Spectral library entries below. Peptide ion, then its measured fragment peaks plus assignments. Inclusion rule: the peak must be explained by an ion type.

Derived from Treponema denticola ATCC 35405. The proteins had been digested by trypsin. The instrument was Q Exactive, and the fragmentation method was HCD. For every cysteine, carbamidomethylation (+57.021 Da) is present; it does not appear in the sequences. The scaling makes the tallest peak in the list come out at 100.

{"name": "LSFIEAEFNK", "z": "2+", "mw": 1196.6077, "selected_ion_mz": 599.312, "mz_values": [120.081,129.102,130.086,147.113,173.093,173.129,183.077,183.113,201.087,201.124,207.113,215.139,217.098,235.108,243.133,244.129,249.124,259.109,261.157,262.119,277.119,312.119,314.171,330.132,330.183,348.157,348.190,390.204,391.200,408.225,443.215,461.240,477.202,519.256,537.269,590.290,608.305,719.338,720.327,737.348,850.431,997.499,1084.537], "intensity_values": [100,18,3,7,3,13,4,3,9,9,10,4,1,6,7,7,2,2,22,4,3,4,4,8,12,3,3,3,4,16,2,1,1,3,5,1,10,4,2,12,6,2,2], "annotation": ["F immonium","y1-H2O","y1-NH3","y1","int(EA-CO)","a2","int(EA-H2O)","b2-H2O","int(EA)","b2","int(SF-CO)","int(IE-CO)","int(SF-H2O)","int(SF)","int(IE)","y2-NH3","int(EF-CO)","int(EF-H2O)","y2","int(FN)","int(EF)","int(EAE-H2O)","int(IEA)","int(EAE)","b3-H2O","int(AEF)","b3","int(FIE)","y3-NH3","y3","int(IEAE)","int(FIEA)","int(EAEF)","y4-H2O","y4","y5-H2O","y5","y6-H2O","y6-NH3","y6","y7","y8","y9"]}
Probability correct: 99%